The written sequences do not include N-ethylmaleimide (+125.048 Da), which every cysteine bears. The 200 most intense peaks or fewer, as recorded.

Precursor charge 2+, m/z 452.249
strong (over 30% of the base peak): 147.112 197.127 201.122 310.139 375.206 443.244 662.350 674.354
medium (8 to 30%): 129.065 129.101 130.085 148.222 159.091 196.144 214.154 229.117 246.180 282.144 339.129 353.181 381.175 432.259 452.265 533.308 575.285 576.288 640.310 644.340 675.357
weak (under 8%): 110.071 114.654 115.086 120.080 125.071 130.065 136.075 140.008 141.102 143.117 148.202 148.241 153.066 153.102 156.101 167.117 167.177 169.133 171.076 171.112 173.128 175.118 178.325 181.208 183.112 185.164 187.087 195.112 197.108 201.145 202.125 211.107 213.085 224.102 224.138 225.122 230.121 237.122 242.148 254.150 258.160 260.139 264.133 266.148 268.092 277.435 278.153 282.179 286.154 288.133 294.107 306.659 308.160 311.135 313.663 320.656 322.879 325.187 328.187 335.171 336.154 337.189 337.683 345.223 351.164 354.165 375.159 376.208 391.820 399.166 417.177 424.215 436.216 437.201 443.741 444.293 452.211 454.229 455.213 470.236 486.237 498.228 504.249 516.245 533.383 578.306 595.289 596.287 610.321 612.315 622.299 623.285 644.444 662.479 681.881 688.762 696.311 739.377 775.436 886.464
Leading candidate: QIETWVK 99%
Monoisotopic mass: 902.4862 Da
Explained intensity: 39%
Cleavages seen: 6 of 6
Residues the ladder does not order: none
Identified fragments: y1-H2O+ (129.101) | y1-NH3+ (130.085) | y1+ (147.112) | imm. W (159.091) | a2+ (214.154) | b2-H2O+ (224.138) | b2-NH3+ (225.122) | b2+ (242.148) | y2+ (246.180) | b3-H2O+ (353.181) | b3-NH3+ (354.165) | int ETW-H2O (399.166) | int ETW (417.177) | y3+ (432.259) | p-H2O++ (443.244) | b4-H2O+ (454.229) | b4-NH3+ (455.213) | int ETWV (516.245) | y4+ (533.308) | b5-H2O+ (640.310) | y5-H2O+ (644.340) | y5+ (662.350) | b6-H2O+ (739.377) | y6+ (775.436)

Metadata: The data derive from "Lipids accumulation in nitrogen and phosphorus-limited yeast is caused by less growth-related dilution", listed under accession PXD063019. Species in the dataset: Yarrowia lipolytica and Rhodotorula toruloides. The sample: strain: IFO0880; material: cells; method: label-free data-dependent acquisition, Orbitrap Fusion Lumos. Digestion enzyme: trypsin. Fragmentation mode: HCD.